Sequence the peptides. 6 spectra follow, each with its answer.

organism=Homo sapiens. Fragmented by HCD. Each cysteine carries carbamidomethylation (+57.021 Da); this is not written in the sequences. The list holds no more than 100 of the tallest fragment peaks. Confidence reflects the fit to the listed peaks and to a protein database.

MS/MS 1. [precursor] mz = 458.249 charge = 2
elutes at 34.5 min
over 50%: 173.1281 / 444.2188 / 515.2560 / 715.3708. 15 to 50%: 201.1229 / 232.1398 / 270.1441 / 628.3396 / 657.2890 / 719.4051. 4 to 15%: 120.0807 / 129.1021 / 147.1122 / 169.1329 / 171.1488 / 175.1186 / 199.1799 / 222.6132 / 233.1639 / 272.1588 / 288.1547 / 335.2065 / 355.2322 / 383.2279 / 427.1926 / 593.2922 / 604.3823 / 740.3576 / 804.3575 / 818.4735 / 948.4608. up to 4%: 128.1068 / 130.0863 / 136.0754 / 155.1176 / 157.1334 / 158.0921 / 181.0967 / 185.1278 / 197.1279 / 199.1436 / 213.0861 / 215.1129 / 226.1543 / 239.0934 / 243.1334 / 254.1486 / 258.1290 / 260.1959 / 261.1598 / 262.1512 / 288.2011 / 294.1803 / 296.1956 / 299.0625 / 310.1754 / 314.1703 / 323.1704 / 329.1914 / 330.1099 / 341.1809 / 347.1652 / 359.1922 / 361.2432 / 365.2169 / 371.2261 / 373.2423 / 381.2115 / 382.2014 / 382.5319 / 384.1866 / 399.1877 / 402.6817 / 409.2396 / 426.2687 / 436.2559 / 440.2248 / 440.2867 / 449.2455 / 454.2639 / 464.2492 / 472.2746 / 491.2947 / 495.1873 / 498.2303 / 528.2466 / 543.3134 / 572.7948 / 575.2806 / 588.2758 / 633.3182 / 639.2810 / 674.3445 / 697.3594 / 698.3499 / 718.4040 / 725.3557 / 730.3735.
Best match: SLSLAPDGR [0.99]
Modifications: none | Bonds covered: 7 of 8
Peak annotations: 157.1334 [int. LA-CO], 158.0921 [y1-NH3], 173.1281 [a2], 175.1186 [y1], 185.1278 [int. LA], 201.1229 [b2], 213.0861 [int. PD], 215.1129 [y2-NH3], 222.6132 [y4++], 232.1398 [y2], 254.1486 [int. SLA-H2O], 258.1290 [y5++], 270.1441 [b3-H2O], 272.1588 [int. SLA], 288.1547 [b3], 347.1652 [y3], 383.2279 [b4-H2O], 427.1926 [y4-NH3], 444.2188 [y4], 449.2455 [prec-H2O++], 454.2639 [b5-H2O], 472.2746 [b5], 498.2303 [y5-NH3], 515.2560 [y5], 628.3396 [y6], 697.3594 [y7-H2O], 698.3499 [y7-NH3], 715.3708 [y7]

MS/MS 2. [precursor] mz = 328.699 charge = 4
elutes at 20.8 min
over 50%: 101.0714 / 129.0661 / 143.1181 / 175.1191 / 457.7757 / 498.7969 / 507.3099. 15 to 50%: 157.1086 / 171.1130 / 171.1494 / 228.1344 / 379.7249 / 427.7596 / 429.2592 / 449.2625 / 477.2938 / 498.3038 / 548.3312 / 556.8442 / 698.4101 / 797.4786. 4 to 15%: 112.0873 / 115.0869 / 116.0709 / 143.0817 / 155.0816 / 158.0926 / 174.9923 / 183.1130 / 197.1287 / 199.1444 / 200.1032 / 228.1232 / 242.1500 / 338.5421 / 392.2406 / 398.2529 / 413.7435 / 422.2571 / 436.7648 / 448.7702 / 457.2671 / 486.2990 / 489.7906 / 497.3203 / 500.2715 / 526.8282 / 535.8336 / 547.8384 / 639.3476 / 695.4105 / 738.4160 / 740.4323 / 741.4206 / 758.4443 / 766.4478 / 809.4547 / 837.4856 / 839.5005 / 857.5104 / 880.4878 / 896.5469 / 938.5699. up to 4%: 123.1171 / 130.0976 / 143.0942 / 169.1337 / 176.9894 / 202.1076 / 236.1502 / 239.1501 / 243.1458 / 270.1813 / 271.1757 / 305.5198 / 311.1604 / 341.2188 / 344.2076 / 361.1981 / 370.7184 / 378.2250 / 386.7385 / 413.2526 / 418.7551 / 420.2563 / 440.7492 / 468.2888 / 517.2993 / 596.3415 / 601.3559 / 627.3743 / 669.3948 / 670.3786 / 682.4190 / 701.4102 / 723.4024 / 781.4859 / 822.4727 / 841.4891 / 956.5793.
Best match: AGAVVAAVRWRR [0.99]
Modifications: none | Bonds covered: 8 of 11
Peak annotations: 101.0714 [a2], 112.0873 [R-NH3 immonium], 115.0869 [int. AA-CO], 129.0661 [b2], 143.0817 [int. AA], 143.1181 [int. AV-CO], 157.1086 [y1-H2O], 158.0926 [y1-NH3], 171.1130 [int. AV], 171.1494 [int. VV-CO], 175.1191 [y1], 199.1444 [int. VV], 200.1032 [b3], 228.1344 [int. GAV], 242.1500 [int. VAA], 270.1813 [int. AVV], 305.5198 [y7+++], 338.5421 [y8+++], 341.2188 [int. AVVA], 378.2250 [y5-NH3++], 386.7385 [y5++], 398.2529 [int. AAVR], 413.7435 [y6-NH3++], 422.2571 [y6++], 449.2625 [y7-NH3++], 457.7757 [y7++], 498.7969 [y8-NH3++], 500.2715 [y3-NH3], 507.3099 [y8++], 517.2993 [y3], 548.3312 [y9-NH3++], 556.8442 [y9++]

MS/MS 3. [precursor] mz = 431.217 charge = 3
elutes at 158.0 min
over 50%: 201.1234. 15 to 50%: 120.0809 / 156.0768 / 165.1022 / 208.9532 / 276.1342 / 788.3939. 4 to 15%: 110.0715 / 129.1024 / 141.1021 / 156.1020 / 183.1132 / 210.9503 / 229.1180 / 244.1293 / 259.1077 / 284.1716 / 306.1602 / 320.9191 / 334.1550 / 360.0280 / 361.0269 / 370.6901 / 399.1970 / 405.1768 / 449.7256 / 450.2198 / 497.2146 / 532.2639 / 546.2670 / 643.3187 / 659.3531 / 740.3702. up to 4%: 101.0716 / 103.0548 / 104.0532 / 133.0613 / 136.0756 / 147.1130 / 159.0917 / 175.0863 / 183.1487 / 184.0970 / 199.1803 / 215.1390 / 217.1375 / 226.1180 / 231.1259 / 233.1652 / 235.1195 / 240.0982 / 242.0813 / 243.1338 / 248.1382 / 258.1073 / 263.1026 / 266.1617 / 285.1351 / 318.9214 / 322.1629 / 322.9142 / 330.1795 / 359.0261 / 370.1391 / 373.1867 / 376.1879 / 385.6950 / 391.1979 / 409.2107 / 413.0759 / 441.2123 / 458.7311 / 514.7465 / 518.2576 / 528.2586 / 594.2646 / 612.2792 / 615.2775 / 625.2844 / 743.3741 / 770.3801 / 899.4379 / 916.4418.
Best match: DIFQEIFDKH [0.99]
Modifications: none | Bonds covered: 8 of 9
Peak annotations: 101.0716 [Q immonium], 110.0715 [H immonium], 120.0809 [F immonium], 156.0768 [y1], 201.1234 [a2], 215.1390 [int. EI-CO], 229.1180 [b2], 240.0982 [int. QE-H2O], 243.1338 [int. EI], 244.1293 [int. DK], 248.1382 [int. FQ-CO], 258.1073 [int. QE], 263.1026 [int. FD], 266.1617 [y2-H2O], 276.1342 [int. FQ], 284.1716 [y2], 330.1795 [y5++], 376.1879 [b3], 385.6950 [y6-H2O++], 391.1979 [int. FDK], 399.1970 [y3], 405.1768 [int. FQE], 449.7256 [y7-H2O++], 450.2198 [y7-NH3++], 458.7311 [y7++], 518.2576 [int. IFQE], 528.2586 [y4-H2O], 532.2639 [y8++], 546.2670 [y4], 615.2775 [b5-H2O], 659.3531 [y5], 770.3801 [y6-H2O], 788.3939 [y6]

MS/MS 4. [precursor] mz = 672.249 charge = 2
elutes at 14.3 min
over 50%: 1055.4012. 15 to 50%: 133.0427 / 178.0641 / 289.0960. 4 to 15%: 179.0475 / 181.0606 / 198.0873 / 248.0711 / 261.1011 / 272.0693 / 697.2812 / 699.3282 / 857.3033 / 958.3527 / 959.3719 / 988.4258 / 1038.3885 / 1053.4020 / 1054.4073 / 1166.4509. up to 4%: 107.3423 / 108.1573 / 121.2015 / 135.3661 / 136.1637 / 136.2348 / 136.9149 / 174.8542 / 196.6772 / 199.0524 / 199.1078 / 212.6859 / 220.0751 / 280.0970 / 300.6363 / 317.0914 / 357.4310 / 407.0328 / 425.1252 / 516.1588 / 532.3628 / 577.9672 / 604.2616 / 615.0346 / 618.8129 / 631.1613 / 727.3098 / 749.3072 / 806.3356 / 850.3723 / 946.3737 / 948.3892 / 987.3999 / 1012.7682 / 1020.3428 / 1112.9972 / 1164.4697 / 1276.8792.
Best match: CQPTCCRTTC [0.99]
Modifications: only the fixed ones | Bonds covered: 6 of 9
Peak annotations: 133.0427 [a1], 179.0475 [y1], 199.1078 [int. PT], 261.1011 [a2], 272.0693 [b2-NH3], 280.0970 [y2], 289.0960 [b2], 697.2812 [y5], 857.3033 [y6], 958.3527 [y7], 1038.3885 [y8-NH3], 1055.4012 [y8], 1166.4509 [y9-NH3]

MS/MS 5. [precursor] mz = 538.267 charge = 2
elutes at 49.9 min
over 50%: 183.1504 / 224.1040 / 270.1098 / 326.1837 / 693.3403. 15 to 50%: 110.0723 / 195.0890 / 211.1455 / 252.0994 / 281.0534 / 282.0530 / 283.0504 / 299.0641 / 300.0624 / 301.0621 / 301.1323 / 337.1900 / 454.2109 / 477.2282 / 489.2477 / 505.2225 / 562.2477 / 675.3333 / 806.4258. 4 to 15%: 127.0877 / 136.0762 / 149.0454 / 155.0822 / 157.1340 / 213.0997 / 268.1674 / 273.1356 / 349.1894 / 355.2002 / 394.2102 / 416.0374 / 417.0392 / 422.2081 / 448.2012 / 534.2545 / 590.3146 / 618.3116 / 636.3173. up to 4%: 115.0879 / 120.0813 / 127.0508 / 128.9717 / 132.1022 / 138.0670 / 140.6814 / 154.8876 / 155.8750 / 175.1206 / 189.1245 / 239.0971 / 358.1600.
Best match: DGPLGFYHGL [0.99]
Modifications: none | Bonds covered: 7 of 9
Peak annotations: 110.0723 [H immonium], 120.0813 [F immonium], 132.1022 [y1], 136.0762 [Y immonium], 189.1245 [y2], 252.0994 [b3-H2O], 268.1674 [int. GPL], 270.1098 [b3], 326.1837 [y3], 422.2081 [b5-H2O], 448.2012 [int. FYH], 489.2477 [y4], 505.2225 [int. GFYH], 636.3173 [y5], 693.3403 [y6], 806.4258 [y7]

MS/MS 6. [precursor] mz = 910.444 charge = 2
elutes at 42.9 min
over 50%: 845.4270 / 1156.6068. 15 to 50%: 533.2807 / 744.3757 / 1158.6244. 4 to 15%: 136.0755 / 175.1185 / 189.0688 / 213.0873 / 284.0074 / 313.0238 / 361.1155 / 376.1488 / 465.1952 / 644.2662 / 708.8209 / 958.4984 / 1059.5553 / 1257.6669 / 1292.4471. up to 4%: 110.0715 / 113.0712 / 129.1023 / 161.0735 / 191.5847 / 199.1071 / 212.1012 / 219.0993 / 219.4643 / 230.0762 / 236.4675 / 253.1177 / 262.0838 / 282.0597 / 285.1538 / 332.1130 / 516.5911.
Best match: (+43.01)-M(+15.99)IDGSTPTITPNPNFR [0.90]
Modifications: carbamylation on the N-terminus and oxidation on M1 | Bonds covered: 7 of 15
Peak annotations: 175.1185 [y1], 199.1071 [int. TP], 212.1012 [int. PN], 533.2807 [y4], 744.3757 [y6], 845.4270 [y7], 958.4984 [y8], 1059.5553 [y9], 1156.6068 [y10]